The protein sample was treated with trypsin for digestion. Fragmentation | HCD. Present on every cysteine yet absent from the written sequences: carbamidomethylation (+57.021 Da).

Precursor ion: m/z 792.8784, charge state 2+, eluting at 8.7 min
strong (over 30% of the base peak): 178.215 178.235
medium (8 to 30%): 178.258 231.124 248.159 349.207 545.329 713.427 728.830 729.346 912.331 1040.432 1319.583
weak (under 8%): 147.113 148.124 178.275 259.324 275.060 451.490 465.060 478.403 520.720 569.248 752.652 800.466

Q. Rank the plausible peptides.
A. KHDDSSDSPAPVTTK
Match probability: 99%

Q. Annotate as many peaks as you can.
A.
y1 147.113
y2 248.159
y3 349.207
b10(2+) 520.720
y5 545.329
b11(2+) 569.248
y7 713.427
y14(2+) 728.830
y8 800.466
b10 1040.432
y13 1319.583

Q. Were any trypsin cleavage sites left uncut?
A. n = 1; after K1.